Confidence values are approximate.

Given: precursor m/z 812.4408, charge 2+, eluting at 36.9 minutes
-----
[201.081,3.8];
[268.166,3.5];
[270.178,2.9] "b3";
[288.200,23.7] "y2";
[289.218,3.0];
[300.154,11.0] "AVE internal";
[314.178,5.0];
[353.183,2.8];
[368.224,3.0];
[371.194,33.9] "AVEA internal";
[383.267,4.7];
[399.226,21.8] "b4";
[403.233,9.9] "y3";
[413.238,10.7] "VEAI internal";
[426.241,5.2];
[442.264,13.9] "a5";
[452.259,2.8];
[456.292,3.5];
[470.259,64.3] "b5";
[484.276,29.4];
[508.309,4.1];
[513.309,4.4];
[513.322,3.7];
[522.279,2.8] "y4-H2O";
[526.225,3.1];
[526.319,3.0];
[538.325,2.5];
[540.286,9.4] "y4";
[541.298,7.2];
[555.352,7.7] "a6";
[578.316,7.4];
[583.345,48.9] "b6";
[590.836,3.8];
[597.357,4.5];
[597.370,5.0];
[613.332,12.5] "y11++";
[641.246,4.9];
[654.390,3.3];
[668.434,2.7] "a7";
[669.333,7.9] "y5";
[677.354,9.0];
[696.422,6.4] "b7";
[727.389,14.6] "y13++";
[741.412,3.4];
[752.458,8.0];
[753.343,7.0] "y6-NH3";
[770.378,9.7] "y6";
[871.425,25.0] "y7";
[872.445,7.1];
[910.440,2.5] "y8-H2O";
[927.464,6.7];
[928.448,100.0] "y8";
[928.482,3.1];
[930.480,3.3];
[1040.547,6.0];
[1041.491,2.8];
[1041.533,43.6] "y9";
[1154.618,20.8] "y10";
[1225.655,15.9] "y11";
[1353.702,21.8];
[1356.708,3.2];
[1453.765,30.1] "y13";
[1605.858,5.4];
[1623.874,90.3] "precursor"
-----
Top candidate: VAVEAILGTTEHN[Deamidated]IR
Match confidence: 0.99
Competing matches: none found
Calculated monoisotopic mass: 1622.8628 Da; Error: +2.6 ppm; Intensity explained: 76%; Protein's organism: Caulobacter vibrioides; Neutral mass: 1622.867 Da

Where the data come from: Sample source (organism): Caulobacter vibrioides NA1000. Experimental condition: strain: NA1000; material: whole cells. The digestion used trypsin. The mass spectrometer used for acquisition was timsTOF Pro.